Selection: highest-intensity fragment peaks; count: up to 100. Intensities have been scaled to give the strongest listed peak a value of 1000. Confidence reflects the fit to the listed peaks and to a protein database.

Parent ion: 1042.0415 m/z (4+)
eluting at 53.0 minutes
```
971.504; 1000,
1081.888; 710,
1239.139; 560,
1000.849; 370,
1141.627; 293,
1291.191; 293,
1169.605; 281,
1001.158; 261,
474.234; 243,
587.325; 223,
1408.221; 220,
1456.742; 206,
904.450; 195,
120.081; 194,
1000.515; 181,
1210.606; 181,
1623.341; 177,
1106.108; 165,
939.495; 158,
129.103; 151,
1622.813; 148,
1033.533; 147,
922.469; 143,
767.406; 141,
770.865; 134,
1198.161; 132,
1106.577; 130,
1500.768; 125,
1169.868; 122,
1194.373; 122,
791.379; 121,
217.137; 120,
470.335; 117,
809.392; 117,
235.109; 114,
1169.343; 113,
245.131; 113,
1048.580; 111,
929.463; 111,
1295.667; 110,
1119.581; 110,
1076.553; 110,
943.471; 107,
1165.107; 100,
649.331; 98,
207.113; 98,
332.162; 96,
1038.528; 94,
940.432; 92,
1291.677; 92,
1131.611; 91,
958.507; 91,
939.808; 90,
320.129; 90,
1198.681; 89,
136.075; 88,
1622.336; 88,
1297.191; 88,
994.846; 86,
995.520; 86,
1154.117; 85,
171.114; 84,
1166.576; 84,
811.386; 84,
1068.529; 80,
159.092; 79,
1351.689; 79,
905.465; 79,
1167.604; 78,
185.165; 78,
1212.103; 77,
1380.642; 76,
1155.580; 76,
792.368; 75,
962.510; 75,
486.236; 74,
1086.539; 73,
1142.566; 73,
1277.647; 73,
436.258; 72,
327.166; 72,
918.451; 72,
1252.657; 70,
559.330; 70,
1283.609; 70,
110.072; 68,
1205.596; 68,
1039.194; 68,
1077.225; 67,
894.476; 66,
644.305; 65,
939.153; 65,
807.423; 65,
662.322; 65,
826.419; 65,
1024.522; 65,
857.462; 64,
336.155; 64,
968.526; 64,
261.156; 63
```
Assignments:
y26 3+	971.50
y29 3+	1081.89
y22 2+	1239.14
y27 3+ M+1	1000.85
internal-PASAF	474.23
y25 2+	1408.22
y26 2+	1456.74
b9-H2O	904.45
F immonium	120.08
y27 3+	1000.52
y21 2+	1210.61
y25 3+ M+1	939.50
b9	922.47
b8-H2O	791.38
b8	809.39
b2	235.11
y23 2+	1295.67
y30 3+	1119.58
a2	207.11
internal-PFS	332.16
y29 2+	1622.34
b11	1166.58
W immonium	159.09
b5-H2O	486.24
internal-PPQI	436.26
internal-PASA	327.17
H immonium	110.07
a9	894.48
b7-H2O	644.31
y25 3+	939.15
y21 3+	807.42
b7	662.32
y22 3+	826.42
y18-NH3 2+	1024.52
b3	336.16
y17 2+	968.53
Candidate peptides:
  SFTPASAFIPFSPPQIGPEEEHELLEALRSGWITTGPR, 90%
Modifications: none
Theoretical neutral mass: 4164.0956 Da
Matched intensity: 47%
Cleavages seen: 12 of 37
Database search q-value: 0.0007
Neutral mass: 4164.137 Da
Order not shown by the fragments: S1-F2, P4-A7, P10-F11, P14-Q15, P18-E21, H22-R38

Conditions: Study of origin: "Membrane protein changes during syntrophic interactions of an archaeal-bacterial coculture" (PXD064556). The study's record names Nitratidesulfovibrio vulgaris str. Hildenborough and Methanococcus maripaludis S2. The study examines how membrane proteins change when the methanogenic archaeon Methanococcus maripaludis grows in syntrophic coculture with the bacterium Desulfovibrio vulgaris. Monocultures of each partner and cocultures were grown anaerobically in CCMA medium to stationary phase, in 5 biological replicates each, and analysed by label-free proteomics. The digest was prepared with trypsin. The instrument in this experiment was Orbitrap Exploris 480; ions were fragmented by HCD.